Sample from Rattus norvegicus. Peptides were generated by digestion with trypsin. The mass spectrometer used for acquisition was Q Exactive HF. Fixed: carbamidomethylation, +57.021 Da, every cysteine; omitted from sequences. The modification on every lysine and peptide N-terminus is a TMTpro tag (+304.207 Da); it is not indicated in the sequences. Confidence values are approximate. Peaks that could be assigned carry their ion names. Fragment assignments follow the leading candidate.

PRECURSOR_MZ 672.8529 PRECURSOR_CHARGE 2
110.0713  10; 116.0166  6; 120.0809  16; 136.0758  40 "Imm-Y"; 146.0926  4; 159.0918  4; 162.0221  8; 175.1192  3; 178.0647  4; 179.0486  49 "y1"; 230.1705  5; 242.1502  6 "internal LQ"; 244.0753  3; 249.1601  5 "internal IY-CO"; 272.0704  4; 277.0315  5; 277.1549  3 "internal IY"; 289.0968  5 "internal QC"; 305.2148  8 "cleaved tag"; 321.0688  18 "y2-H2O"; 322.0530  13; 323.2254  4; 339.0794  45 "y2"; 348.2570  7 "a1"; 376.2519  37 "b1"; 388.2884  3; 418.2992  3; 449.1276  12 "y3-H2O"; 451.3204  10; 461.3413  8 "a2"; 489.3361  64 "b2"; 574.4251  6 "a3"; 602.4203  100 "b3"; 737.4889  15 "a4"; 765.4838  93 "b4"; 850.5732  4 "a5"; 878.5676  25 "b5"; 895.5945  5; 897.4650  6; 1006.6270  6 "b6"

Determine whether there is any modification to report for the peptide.
No modification to report.

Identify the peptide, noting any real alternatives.
AIIYLQCC (0.99)

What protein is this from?
Unconventional myosin-Va (Myo5a, Q9QYF3), residues 888 to 895.

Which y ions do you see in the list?
y1 and y2.